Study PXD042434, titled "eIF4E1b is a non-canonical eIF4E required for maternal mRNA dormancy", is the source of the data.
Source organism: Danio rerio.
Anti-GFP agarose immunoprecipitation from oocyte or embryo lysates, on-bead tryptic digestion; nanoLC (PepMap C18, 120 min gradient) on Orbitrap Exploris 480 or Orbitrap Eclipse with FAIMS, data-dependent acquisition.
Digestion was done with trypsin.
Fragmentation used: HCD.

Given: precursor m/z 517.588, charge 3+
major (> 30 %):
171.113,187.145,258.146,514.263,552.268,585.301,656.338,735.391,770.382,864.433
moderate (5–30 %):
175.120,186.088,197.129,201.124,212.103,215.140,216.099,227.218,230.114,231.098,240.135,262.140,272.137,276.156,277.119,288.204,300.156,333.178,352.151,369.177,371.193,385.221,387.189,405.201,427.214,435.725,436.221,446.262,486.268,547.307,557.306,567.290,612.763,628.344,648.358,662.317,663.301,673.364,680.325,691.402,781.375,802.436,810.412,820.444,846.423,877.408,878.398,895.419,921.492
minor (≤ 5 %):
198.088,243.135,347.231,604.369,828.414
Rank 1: RDLEAANTQFEEK
P(correct): 99%
Modified residues: none; Elemental formula: C65H103N19O25; Theoretical neutral mass: 1549.7372 Da; Explained intensity: 61%; Backbone bonds with an ion: 10 of 12; Neutral mass: 1549.742 Da
Interpreted peaks: y2+ at 276.156, y3+ at 405.201, y4+ at 552.268, y5+ at 680.325, y6+ at 781.375, y7+ at 895.419, b2+ at 272.137, b3+ at 385.221, b4+ at 514.263, b5+ at 585.301, b6+ at 656.338, b7+ at 770.382, b8++ at 436.221, y2-H2O+ at 258.146, y3-H2O+ at 387.189, y5-H2O+ at 662.317, y5-NH3+ at 663.301, y7-H2O+ at 877.408, y7-NH3+ at 878.398, b5-H2O+ at 567.290, b8-H2O++ at 427.214, a4+ at 486.268, a5+ at 557.306, a6+ at 628.344, int. AN at 186.088, int. NT-H2O at 198.088, int. TQ-H2O at 212.103, int. LE-CO at 215.140, int. NT at 216.099, int. TQ at 230.114, int. LE at 243.135, int. FE at 277.119